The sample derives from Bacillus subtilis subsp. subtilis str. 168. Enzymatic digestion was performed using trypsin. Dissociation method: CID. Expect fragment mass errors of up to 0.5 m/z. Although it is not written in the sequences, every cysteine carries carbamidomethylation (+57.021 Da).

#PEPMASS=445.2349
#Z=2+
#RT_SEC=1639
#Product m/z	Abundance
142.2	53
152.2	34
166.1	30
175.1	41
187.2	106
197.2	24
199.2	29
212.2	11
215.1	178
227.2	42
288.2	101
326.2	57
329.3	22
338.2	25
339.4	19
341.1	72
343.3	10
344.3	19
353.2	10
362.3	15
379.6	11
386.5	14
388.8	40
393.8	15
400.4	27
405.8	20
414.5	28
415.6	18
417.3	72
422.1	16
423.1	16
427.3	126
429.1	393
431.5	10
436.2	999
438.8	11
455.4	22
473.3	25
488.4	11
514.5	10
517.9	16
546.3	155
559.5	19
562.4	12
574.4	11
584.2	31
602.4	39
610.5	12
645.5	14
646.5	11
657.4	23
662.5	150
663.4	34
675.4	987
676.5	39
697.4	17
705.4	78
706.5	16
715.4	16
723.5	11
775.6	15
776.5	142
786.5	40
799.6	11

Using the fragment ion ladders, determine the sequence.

The precursor at m/z 445.2349, charge 2+, has a neutral mass of 888.455 Da.

The y ions, taken from the C-terminus, build up from water plus a proton (19.018):
y1 175.1: +156.1 = R
y2 288.2: +113.1 = L/I
y3 417.3: +129.1 = E
y4 546.3: +129.0 = E
y5 675.4: +129.1 = E
y6 776.5: +101.1 = T
The whole peptide (MH+) lies 113.0 above the last y ion, matching L/I

Here is the b series, read from the N-terminus and starting from a proton (1.007):
b2 215.1: +214.1 = a gap (could be D + V, or L/I + T, in either order)
b4 473.3: +258.2 = maybe E + E
b5 602.4: +129.1 = E
The last b ion falls 269.1 short of MH+ minus water, which corresponds to a gap (could be L/I + R, in either order)

The peptide LTEEEIR is the match, with a theoretical mass of 888.455 Da. Note that the steps do not separate L from I.

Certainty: high, 98%
Peak identities: 175.1 y1, 288.2 y2, 417.3 y3, 546.3 y4, 675.4 y5, 338.2 y5²⁺, 776.5 y6, 388.8 y6²⁺, 215.1 b2, 473.3 b4, 602.4 b5, 657.4 y5-H2O, 197.2 b2-H2O, 326.2 b3-H2O, 455.4 b4-H2O, 584.2 b5-H2O, 187.2 a2, 436.2 precursor-H2O²⁺, 676.5 y5 13C